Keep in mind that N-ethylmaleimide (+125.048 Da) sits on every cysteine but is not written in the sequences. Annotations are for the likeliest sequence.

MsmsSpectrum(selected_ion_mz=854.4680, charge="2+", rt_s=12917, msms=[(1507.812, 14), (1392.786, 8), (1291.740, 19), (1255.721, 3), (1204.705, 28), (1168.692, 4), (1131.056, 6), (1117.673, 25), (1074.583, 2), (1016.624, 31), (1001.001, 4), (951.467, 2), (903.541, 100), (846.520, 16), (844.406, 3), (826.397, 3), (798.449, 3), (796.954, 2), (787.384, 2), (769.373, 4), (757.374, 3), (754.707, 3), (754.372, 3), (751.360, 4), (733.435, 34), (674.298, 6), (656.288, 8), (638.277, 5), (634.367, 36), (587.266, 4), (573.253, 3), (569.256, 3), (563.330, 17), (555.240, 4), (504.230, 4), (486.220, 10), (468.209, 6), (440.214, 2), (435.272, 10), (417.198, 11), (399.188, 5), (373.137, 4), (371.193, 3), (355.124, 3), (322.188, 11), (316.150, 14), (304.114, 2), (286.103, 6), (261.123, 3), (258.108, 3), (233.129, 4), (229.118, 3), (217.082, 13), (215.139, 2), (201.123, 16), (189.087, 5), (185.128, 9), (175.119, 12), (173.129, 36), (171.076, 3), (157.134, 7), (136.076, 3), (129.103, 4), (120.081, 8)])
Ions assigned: y1 +R at 175.119, y2 +F at 322.188, y3 +L at 435.272, y4 +Q at 563.330, y5 +A at 634.367, y6 +V at 733.435, y7 +L at 846.520, y8 +G at 903.541, y9 +L at 1016.624, y10 +T at 1117.673, y11 +S at 1204.705, y12 +S at 1291.740, y13 +T at 1392.786, y14 +D at 1507.812, b2 +SI at 201.123, b3 +D at 316.150, b4 +T at 417.198, b5 +S at 504.230, b4-H2O at 399.188, b5-H2O at 486.220, b6-H2O at 573.253, b7-H2O at 674.298, b8-H2O at 787.384, b9-H2O at 844.406, a2 at 173.129, TS-H2O internal at 171.076, TS internal at 189.087, TL internal at 215.139, DT internal at 217.082, ID internal at 229.118, DTS-H2O internal at 286.103, DTS internal at 304.114, F immonium at 120.081
Assignment: SIDTSSTLGLVAQLFR, 0.99
Precursor mass error: +0.7 ppm; Share of listed intensity explained: 81%; Bond coverage: 14 of 15; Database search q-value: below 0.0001; Protein match: Zinc finger FYVE domain-containing protein (Sara, Q960V6); Species: Drosophila melanogaster; Residues the ladder does not order: S1-I2

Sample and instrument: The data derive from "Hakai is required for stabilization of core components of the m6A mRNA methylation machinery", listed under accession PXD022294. The origin of the sample is Drosophila melanogaster. The proteins were cleaved with trypsin. The instrument was Q Exactive Plus, and the fragmentation method was HCD.